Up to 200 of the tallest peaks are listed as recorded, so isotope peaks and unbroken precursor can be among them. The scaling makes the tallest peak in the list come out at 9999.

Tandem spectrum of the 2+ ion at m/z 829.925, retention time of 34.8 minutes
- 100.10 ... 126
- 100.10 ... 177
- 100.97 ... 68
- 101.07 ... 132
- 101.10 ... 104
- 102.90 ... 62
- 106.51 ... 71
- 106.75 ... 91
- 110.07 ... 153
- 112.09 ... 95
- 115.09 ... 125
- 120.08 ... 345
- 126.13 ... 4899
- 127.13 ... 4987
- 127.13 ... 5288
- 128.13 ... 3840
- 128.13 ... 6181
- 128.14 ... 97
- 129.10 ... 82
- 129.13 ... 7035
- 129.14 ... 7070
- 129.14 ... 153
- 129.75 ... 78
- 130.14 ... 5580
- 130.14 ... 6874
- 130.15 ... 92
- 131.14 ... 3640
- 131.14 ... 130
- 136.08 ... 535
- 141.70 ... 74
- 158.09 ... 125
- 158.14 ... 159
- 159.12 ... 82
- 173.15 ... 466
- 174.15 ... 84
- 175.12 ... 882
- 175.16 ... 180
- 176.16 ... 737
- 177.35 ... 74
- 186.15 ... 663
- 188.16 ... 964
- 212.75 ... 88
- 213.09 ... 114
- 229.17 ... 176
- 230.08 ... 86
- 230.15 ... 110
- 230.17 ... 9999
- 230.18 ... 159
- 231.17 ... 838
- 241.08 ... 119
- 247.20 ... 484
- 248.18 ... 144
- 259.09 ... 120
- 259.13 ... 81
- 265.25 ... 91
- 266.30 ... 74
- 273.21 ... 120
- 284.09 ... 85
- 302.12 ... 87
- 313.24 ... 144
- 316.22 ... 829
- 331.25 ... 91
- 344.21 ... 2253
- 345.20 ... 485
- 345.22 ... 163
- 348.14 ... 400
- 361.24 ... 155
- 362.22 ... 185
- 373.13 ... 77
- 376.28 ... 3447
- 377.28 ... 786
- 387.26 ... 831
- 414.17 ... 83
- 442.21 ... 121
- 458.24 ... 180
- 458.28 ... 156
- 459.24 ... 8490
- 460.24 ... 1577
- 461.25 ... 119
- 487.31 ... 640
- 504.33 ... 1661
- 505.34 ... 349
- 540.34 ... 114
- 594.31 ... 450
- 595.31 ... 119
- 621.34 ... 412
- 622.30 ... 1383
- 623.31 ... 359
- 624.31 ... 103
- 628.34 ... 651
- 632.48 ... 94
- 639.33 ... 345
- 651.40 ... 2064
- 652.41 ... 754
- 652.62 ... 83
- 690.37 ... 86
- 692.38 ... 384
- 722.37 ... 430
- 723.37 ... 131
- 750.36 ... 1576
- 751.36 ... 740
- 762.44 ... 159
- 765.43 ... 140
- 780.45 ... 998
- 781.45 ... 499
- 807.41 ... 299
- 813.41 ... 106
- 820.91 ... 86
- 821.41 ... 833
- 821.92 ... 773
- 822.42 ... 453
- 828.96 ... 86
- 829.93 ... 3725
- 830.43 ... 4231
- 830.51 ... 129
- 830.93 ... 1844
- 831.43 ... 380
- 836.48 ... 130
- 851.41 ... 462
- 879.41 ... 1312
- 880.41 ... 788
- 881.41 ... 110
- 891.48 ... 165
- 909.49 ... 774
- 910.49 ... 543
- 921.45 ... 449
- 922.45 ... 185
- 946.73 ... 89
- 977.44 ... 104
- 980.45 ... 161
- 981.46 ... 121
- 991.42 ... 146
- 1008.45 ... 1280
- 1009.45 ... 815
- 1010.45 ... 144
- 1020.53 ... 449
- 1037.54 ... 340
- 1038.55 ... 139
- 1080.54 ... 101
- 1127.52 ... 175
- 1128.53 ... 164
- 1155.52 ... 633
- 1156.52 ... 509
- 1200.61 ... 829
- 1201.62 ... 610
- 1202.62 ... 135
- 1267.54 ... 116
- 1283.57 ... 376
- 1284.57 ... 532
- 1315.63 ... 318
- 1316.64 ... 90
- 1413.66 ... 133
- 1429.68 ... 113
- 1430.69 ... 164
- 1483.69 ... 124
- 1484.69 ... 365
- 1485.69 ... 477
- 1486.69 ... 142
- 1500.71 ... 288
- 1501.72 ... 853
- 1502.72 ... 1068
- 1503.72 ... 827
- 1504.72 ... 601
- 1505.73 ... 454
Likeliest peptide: [TMT6plex]-NDYQEEFQK[TMT6plex]
Est. probability: 99%
PTMs: a TMT 6/10/11-plex tag on the N-terminus and a TMT 6/10/11-plex tag on K9 | Calculated mass: 1657.8353 Da | Explained intensity: 86% | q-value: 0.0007 | Precursor neutral mass: 1657.835 Da | Order not fixed by the main ion series: none
Assignments:
m/z 376.28: y1 +K[TMT6plex]
m/z 504.33: y2 +Q
m/z 651.40: y3 +F
m/z 780.45: y4 +E
m/z 909.49: y5 +E
m/z 1037.54: y6 +Q
m/z 1200.61: y7 +Y
m/z 1315.63: y8 +D
m/z 344.21: b1 +[TMT6plex]-N
m/z 459.24: b2 +D
m/z 622.30: b3 +Y
m/z 750.36: b4 +Q
m/z 879.41: b5 +E
m/z 1008.45: b6 +E
m/z 1155.52: b7 +F
m/z 1283.57: b8 +Q
m/z 487.31: y2-17
m/z 762.44: y4-18
m/z 891.48: y5-18
m/z 1020.53: y6-17
m/z 442.21: b2-17
m/z 991.42: b6-17
m/z 316.22: a1
m/z 594.31: a3
m/z 722.37: a4
m/z 851.41: a5
m/z 980.45: a6
m/z 1127.52: a7
m/z 821.41: p-17^2
m/z 829.93: p^2
m/z 241.08: EE-18 internal
m/z 259.09: EE internal
m/z 101.07: Imm-Q
m/z 120.08: Imm-F
m/z 136.08: Imm-Y
m/z 230.17: intact tag
m/z 126.13: reporter ion
m/z 127.13: reporter ion
m/z 127.13: reporter ion
m/z 128.13: reporter ion
m/z 128.13: reporter ion
m/z 128.14: reporter ion
m/z 129.13: reporter ion
m/z 129.14: reporter ion
m/z 129.14: reporter ion
m/z 130.14: reporter ion
m/z 130.14: reporter ion
m/z 130.15: reporter ion
m/z 131.14: reporter ion
m/z 131.14: reporter ion
m/z 231.17: intact tag iso1
m/z 345.22: b1 iso1
m/z 377.28: y1 iso1
m/z 460.24: b2 iso1
m/z 461.25: b2 iso2
m/z 505.34: y2 iso1
m/z 595.31: a3 iso1
m/z 623.31: b3 iso1
m/z 624.31: b3 iso2
m/z 652.41: y3 iso1
m/z 723.37: a4 iso1
m/z 751.36: b4 iso1
m/z 781.45: y4 iso1
m/z 821.92: p-17^2 iso1
m/z 822.42: p-17^2 iso2
m/z 830.43: p^2 iso1
m/z 830.93: p^2 iso2
m/z 831.43: p^2 iso3
m/z 880.41: b5 iso1
m/z 881.41: b5 iso2
m/z 910.49: y5 iso1
m/z 981.46: a6 iso1
m/z 1009.45: b6 iso1
m/z 1010.45: b6 iso2
m/z 1038.55: y6 iso1
m/z 1128.53: a7 iso1
m/z 1156.52: b7 iso1
m/z 1201.62: y7 iso1
m/z 1202.62: y7 iso2
m/z 1284.57: b8 iso1
m/z 1316.64: y8 iso1

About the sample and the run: Species of origin: Mus musculus. The sample: strain: C57BL/6 background; material: tibialis anterior muscle; health: mixed: healthy and Duchenne muscular dystrophy models; multiplexed genotypes: wild type, mdx, mdx52 (3 mice each); fraction: IEF fraction 25. Proteins were cut into peptides with trypsin. Tandem mass spectra were obtained on Q Exactive by means of HCD fragmentation.